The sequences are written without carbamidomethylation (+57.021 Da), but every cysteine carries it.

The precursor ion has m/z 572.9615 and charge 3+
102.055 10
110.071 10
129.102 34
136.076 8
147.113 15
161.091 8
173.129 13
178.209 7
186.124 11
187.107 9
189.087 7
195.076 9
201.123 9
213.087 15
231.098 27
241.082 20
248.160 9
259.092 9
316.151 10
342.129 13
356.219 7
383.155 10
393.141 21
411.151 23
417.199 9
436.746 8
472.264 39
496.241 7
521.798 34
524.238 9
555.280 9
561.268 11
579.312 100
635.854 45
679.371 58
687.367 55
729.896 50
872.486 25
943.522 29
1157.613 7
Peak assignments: y1 at 147.113 | y2 at 248.160 | y6 at 687.367 | y8 at 872.486 | y8^2+ at 436.746 | y9 at 943.522 | y9^2+ at 472.264 | y10^2+ at 521.798 | y11 at 1157.613 | y11^2+ at 579.312 | y12^2+ at 635.854 | y13^2+ at 679.371 | y14^2+ at 729.896 | b2 at 259.092 | y1-H2O at 129.102 | b2-H2O at 241.082 | b3-H2O at 342.129 | b11-H2O^2+ at 555.280 | a1 at 102.055 | a2 at 231.098 | int. TS-CO at 161.091 | int. SI-CO at 173.129 | int. GK at 186.124 | int. TS at 189.087 | int. SI at 201.123 | int. SID at 316.151 | int. TSID at 417.199
Interpretation: EETSIDVAGKPNEVTK, 0.99
Formula: C72H121N19O29
Monoisotopic mass: 1715.8578 Da
Precursor error: +2.9 ppm
Bonds covered: 10 of 15
Precursor neutral mass: 1715.863 Da

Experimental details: The sample: run type: standard; material: synthetic tryptic peptide pool. Tandem mass spectra were obtained on Orbitrap Fusion ETD by means of HCD fragmentation. Source: synthetic peptides.